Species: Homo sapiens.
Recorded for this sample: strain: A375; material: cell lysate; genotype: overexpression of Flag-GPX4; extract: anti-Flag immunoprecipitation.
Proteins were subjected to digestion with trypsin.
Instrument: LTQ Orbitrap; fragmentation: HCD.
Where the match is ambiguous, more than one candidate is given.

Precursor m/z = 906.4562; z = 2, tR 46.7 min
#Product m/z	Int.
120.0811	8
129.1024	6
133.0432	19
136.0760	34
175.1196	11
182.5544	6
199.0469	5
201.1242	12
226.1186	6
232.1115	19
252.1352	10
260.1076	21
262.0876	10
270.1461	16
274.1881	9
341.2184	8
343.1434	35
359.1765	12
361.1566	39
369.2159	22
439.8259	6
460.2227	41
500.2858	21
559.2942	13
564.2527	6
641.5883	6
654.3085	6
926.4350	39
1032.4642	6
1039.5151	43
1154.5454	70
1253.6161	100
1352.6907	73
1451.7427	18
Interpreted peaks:
- 1253.6161: y11
- 1352.6907: y12
- 1154.5454: y10
- 1039.5151: y9
- 460.2227: b4
- 361.1566: b3
- 926.4350: y8
- 343.1434: b3-H2O
- 500.2858: y4
- 260.1076: int C(cam)V
- 133.0432: imm(C(cam))
- 232.1115: int C(cam)V-CO
- 1451.7427: y13
- 559.2942: b5
- 359.1765: int C(cam)VV
- 201.1242: b2
- 175.1196: y1
- 262.0876: int TC(cam)
- 274.1881: y2
Candidate sequences:
#1 VTC(cam)VVVDIS(-h2o)QNDPEVR | 0.55
#2 VTC(cam)VVVDISQND(-h2o)PEVR | 0.35
#3 anything else | 0.10
Too few site-determining ions to place the modification firmly.
Measured neutral mass: 1810.898 Da